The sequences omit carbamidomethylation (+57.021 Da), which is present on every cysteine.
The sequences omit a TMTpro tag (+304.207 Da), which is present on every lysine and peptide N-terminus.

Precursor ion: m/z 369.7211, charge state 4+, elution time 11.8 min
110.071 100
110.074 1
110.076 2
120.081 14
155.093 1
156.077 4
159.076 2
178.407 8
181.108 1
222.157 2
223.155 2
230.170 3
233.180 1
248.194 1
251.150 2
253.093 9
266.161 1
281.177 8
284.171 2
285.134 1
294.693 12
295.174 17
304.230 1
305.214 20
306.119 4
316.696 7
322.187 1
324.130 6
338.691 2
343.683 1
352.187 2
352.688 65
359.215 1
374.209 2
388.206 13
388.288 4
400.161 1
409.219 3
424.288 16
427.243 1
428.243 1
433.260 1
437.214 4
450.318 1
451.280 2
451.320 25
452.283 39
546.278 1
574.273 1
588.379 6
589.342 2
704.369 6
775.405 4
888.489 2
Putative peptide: FHDALHK
Chance of being right: 99%
Modifications: only the fixed ones | Formula: C56[13C]14H108N14[15N]4O16 | Backbone bonds with an ion: 6 of 6 | Protein match: DNA ligase 4 (LIG4, P49917) | Protein's organism: Homo sapiens | Precursor neutral mass: 1474.855 Da
Fragment ions:
- H immonium, 110.07
- F immonium, 120.08
- LH-CO internal, 223.16
- LH internal, 251.15
- HD internal, 253.09
- y2²⁺, 294.69
- b2²⁺, 295.17
- whole tag, 305.21
- ALH internal, 322.19
- HDA internal, 324.13
- b3-H2O²⁺, 343.68
- b3²⁺, 352.69
- b4²⁺, 388.21
- a1, 424.29
- HDAL internal, 437.21
- y1, 451.32
- b1, 452.28
- y2, 588.38
- b2, 589.34
- b3, 704.37
- b4, 775.41
- b5, 888.49

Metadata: Sampled organism(s): Homo sapiens. Proteolysis was carried out with trypsin. Acquired on Orbitrap Fusion Lumos with HCD.